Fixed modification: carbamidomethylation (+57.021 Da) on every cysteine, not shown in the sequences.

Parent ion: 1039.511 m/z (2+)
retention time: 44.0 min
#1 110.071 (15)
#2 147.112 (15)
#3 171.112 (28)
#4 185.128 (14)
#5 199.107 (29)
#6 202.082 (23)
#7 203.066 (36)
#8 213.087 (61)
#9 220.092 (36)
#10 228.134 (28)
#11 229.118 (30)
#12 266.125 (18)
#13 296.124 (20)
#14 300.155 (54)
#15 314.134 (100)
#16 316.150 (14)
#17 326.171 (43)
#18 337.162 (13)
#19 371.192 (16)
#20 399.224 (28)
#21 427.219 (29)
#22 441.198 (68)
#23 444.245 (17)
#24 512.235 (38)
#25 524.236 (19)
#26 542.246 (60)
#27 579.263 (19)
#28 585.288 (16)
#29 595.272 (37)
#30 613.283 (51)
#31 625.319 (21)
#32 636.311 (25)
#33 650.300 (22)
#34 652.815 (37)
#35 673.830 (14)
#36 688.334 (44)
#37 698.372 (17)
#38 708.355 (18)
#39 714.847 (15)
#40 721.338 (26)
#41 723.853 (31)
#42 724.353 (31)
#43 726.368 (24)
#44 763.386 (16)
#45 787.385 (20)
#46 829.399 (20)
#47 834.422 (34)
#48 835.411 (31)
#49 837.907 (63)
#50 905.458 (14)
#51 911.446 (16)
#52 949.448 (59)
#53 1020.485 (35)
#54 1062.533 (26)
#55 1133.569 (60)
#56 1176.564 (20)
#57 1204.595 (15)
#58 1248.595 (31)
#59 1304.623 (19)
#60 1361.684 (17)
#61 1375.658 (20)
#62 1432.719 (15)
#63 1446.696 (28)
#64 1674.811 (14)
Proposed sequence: TPDLDAINAQHQAALDALNS
Estimated probability: 0.99
Other possibilities: none
Matched intensity: 73% | Bond coverage: 13 of 19 | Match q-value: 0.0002 | Observed mass: 2077.007 Da
Annotation: 314.134 (b3); 441.198 (int. PDLD); 837.907 (b16 2+); 213.087 (int. PD); 542.246 (b5); 300.155 (int. LDA); 613.283 (b6); 688.334 (b13 2+); 326.171 (int. PDL); 512.235 (int. PDLDA); 652.815 (b12 2+); 595.272 (b6-H2O); 220.092 (y2); 203.066 (y2-NH3); 724.353 (b14 2+ iso1); 723.853 (b14 2+); 229.118 (int. DL); 199.107 (b2); 427.219 (b4); 399.224 (a4); 228.134 (int. IN); 1446.696 (b14); 171.112 (a2); 726.368 (b7); 202.082 (y2-H2O); 625.319 (int. PDLDAI); 1375.658 (b13); 829.399 (b16-NH3 2+); 296.124 (b3-H2O); 1176.564 (b11); 524.236 (b5-H2O); 1304.623 (b12); 266.125 (int. QH); 708.355 (b7-H2O); 698.372 (a7); 911.446 (b9); 585.288 (a6); 371.192 (int. AALD); 110.071 (immonium H); 714.847 (b14-H2O 2+); 1674.811 (b16); 316.150 (y3-NH3); 185.128 (int. AI); 337.162 (int. AQH)

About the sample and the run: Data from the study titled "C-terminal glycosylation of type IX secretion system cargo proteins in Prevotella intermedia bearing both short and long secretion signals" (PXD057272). Species sampled: Prevotella intermedia ATCC 25611 = DSM 20706. Sample details: strain: ATCC 25611; medium: brain-heart infusion and tryptic soy broth with hemin, vitamin K and cysteine; time: 24 h growth. The proteins were cleaved with trypsin. MS used: Orbitrap Fusion Lumos.